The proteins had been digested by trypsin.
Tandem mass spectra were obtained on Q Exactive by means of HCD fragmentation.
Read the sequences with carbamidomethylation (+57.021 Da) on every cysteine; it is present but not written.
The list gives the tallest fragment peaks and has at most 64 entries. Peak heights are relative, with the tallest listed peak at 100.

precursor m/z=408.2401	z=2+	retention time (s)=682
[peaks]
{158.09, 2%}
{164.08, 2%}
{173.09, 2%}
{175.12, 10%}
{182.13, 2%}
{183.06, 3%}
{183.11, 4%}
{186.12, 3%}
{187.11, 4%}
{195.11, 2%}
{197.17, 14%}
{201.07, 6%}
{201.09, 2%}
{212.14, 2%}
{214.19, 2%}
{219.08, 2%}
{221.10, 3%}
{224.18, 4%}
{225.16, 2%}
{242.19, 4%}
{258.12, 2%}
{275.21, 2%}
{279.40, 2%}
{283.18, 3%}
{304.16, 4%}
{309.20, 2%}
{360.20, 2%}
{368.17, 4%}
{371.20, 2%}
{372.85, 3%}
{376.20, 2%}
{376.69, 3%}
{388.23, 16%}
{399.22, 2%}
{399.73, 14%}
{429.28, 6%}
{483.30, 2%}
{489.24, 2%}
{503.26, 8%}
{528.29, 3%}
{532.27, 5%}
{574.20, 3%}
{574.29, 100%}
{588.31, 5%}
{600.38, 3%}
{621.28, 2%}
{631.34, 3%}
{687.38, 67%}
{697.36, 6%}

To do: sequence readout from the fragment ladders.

Neutral mass 814.466 Da (precursor m/z 408.2401, 2+).

y ions read from the C-terminal end; the starting point is water plus a proton (19.018):
y1 175.12: +156.10 = R
y3 388.23: +213.11 = a gap that could be G + R, or N + V
y4 503.26: +115.03 = D
y5 574.29: +71.03 = A
y6 687.38: +113.09 = L/I
MH+ exceeds the last y ion by 128.09, corresponding to K

Together the steps give KLAD<213.11>R, with each open stretch written as its mass. I and L are not distinguished.

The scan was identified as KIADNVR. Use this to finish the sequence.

213.11 = NV (calculated 213.111)
The peptide's calculated mass is 814.466 Da.

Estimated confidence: very high, 99%
Assignments:
158.09  y1-NH3
175.12  y1
214.19  a2
224.18  b2-H2O
225.16  b2-NH3
242.19  b2
371.20  y3-NH3
388.23  y3
399.73  precursor-NH3 2+
503.26  y4
574.29  y5
687.38  y6